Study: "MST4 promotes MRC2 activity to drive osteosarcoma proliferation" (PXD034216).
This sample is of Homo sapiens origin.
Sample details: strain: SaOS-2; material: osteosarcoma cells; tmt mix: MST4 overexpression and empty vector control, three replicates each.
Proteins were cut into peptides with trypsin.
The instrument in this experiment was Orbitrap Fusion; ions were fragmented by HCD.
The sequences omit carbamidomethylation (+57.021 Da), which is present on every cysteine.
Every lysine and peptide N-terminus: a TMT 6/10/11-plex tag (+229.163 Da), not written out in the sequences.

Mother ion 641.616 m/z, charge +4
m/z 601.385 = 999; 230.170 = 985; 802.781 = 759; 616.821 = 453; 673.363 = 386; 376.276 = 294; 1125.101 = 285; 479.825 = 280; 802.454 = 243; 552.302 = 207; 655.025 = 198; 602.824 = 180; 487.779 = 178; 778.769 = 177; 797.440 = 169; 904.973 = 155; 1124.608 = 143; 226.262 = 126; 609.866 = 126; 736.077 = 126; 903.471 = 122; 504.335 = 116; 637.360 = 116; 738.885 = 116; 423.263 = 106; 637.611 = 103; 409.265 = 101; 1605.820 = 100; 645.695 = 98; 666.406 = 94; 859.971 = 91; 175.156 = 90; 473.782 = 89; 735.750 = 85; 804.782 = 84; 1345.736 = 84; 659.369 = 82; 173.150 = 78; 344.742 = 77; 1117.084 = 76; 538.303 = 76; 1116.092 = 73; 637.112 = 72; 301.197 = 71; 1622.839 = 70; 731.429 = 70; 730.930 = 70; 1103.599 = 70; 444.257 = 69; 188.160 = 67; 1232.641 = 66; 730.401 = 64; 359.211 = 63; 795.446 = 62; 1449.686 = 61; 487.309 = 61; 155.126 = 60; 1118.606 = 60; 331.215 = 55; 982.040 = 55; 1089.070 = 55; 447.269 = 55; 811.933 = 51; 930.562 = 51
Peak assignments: 376.276: y1; 504.335: y2; 601.385: y3; 301.197: y3^2; 479.825: y4^2; 609.866: y6^2; 666.406: y7^2; 730.930: y8^2; 795.446: y9^2; 859.971: y10^2; 735.750: y12^3; 359.211: b1; 423.263: b3^2; 487.779: b4^2; 1103.599: b5; 552.302: b5^2; 1232.641: b6; 616.821: b6^2; 1345.736: b7; 673.363: b7^2; 738.885: b8^2; 1605.820: b9; 982.040: b10^2; 655.025: b10^3; 487.309: y2-17; 331.215: a1; 637.112: precursor-18^4; 637.360: precursor-17^4; 731.429: internal-LMEK; 230.170: tag ion; 637.611: precursor-17^4 M+1
Best candidate: EKEEEELMEKPQK, 99%
Formula: C101[13C]16H195N21[15N]4O35S | Monoisotopic mass: 2562.4386 Da | Protein match: Protein Red (IK, Q13123) | Residues: 182-194 | Taxon: Homo sapiens | Neutral mass: 2562.435 Da | Residues the ladder does not order: K2-E3